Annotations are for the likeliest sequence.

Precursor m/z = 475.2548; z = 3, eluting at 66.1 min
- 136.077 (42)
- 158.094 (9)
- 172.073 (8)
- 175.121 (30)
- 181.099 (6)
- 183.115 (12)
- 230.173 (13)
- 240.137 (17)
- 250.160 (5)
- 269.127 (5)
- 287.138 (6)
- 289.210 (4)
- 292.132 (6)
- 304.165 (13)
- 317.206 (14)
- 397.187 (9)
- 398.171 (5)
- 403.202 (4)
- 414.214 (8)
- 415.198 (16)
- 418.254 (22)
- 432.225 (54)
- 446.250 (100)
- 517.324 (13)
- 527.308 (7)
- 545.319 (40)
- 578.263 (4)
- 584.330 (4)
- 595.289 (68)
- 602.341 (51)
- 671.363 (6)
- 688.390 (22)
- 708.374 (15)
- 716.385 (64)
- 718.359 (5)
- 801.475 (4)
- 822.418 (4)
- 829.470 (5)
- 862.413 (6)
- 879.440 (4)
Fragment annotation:
175.121,y1 +R
304.165,y2 +E
432.225,y3 +Q
595.289,y4 +Y
708.374,y5 +L
822.418,y6 +N
879.440,y7 +G
317.206,b1 +[+229.1629]-S
446.250,b2 +E
545.319,b3 +V
602.341,b4 +G
716.385,b5 +N
829.470,b6 +L
158.094,y1-NH3
287.138,y2-NH3
414.214,y3-H2O
415.198,y3-NH3
578.263,y4-NH3
403.202,y6-NH3 2+
862.413,y7-NH3
527.308,b3-H2O
584.330,b4-H2O
289.210,a1
418.254,a2
517.324,a3
688.390,a5
801.475,a6
172.073,internal GN
292.132,internal YQ
136.077,immonium Y
230.173,whole tag
Matches:
1. [+229.1629]-SEVGNLYQER: 0.99
Modified residues: a TMT 6/10/11-plex tag on the N-terminus | Monoisotopic mass: 1422.7306 Da | Share of listed intensity explained: 91% | Backbone bonds with an ion: 9 of 9 | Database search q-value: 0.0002 | Order not shown by the fragments: none

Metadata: This sample is of Desulfitobacterium hafniense DCB-2 origin. Recorded for this sample: strain: DCB-2; material: cells; extract: OFF-Gel peptide fraction; fraction: 02. The digestion used trypsin. Mass spectrometer: Orbitrap Fusion Lumos. Fragmentation method: HCD.